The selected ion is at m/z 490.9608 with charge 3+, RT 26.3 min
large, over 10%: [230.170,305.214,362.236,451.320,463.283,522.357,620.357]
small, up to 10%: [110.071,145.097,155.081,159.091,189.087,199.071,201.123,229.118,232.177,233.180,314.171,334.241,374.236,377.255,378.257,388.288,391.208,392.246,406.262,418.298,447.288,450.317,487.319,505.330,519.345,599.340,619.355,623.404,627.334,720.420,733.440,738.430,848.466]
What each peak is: cleaved tag at 305.21; b1+ at 392.25; y1+ at 451.32; b2-H2O+ at 487.32; b2+ at 505.33; y2+ at 522.36; b3+ at 620.36; y3+ at 623.40; y4-H2O+ at 720.42; b4+ at 733.44; y4+ at 738.43; b5+ at 848.47
Sequence: (tmtpro)-SLDIDTAK(tmtpro), 0.99
Calculated monoisotopic mass: 1469.8587 Da; Precursor error: +1.3 ppm; Bond coverage: 7 of 7; Source protein: DCN1-like protein 5 (DCUN1D5, Q9BTE7); Position in protein: 156-163; Species: Homo sapiens; Order not shown by the fragments: none

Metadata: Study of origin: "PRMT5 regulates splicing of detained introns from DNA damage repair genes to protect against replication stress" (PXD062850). Derived from Homo sapiens. The sample: material: Merkel cell carcinoma cells. The digesting enzyme was trypsin. Tandem mass spectra were obtained on Orbitrap Eclipse by means of HCD fragmentation.